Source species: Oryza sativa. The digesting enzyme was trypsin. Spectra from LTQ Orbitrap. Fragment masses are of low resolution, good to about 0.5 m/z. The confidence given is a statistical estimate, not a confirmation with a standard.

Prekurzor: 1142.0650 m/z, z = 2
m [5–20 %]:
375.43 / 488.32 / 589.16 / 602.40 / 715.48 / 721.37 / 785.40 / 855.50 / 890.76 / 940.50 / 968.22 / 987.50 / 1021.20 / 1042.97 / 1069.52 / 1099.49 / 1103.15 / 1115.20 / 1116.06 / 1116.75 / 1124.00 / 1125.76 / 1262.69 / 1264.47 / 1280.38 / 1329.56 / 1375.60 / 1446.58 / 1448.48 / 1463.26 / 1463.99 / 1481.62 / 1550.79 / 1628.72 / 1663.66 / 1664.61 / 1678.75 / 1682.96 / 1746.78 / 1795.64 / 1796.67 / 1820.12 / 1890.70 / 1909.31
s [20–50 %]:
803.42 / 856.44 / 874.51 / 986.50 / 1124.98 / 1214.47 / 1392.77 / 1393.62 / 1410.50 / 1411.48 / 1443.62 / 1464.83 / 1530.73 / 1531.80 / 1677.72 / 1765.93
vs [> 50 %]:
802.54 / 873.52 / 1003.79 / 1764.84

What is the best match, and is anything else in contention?
YNAGLSFSNDDLIASLNLNNK
Estimated probability: 0.99

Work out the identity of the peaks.
873.52: y8, 802.54: y7, 1003.79: y19 2+, 1764.84: y16, 1530.73: y14, 1765.93: y16 isotope, 986.50: y9, 874.51: y8 isotope, 1411.48: b13 isotope, 1531.80: y14 isotope, 1410.50: b13, 1443.62: y13, 1214.47: y11, 856.44: y8-NH3, 1677.72: y15, 803.42: y7 isotope, 602.40: y5, 1280.38: b12-NH3, 1664.61: b16-NH3, 1678.75: y15 isotope, 968.22: y18 2+, 1795.64: b17, 715.48: y6, 1329.56: y12, 1796.67: b17 isotope, 1481.62: b14, 987.50: y9 isotope, 1069.52: b10, 488.32: y4, 1663.66: b16-H2O, 785.40: y7-NH3, 1550.79: b15-H2O, 1099.49: y10, 855.50: y8-H2O, 589.16: b6-NH3, 1746.78: y16-H2O

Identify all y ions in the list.
y4, y5, y6, y7, y8, y9, y10, y11, y12, y13, y14, y15, y16, y18 and y19.

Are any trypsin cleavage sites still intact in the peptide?
Zero.

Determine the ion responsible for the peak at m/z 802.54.
The peak at m/z 802.54 is y7: the last 7 residues (SLNLNNK), charge 1+.